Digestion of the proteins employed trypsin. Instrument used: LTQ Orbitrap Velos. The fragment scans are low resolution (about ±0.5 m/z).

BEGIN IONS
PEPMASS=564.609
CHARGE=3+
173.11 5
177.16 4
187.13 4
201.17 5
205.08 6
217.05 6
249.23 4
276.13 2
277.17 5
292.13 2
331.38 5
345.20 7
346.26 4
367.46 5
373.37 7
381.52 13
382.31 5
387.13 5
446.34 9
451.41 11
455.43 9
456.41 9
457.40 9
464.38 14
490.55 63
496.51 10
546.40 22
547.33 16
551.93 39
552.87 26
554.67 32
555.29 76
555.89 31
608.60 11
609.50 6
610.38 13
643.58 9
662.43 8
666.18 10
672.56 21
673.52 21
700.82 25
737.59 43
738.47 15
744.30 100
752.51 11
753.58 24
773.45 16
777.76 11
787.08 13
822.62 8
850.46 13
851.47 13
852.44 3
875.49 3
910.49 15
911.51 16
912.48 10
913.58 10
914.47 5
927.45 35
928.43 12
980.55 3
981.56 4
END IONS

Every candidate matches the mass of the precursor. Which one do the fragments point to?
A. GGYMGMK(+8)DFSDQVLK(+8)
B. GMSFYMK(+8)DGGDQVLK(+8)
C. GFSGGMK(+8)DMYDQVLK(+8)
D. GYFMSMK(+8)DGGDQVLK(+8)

It is C, GFSGGMK(+8)DMYDQVLK(+8).

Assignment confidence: 99%
Identified fragments: 177.16 a2, 187.13 b2-H2O, 205.08 b2, 292.13 b3, 367.46 y3, 451.41 b9-H2O 2+, 610.38 y5, 672.56 y11 2+, 700.82 y12 2+, 744.30 y13 2+, 773.45 y6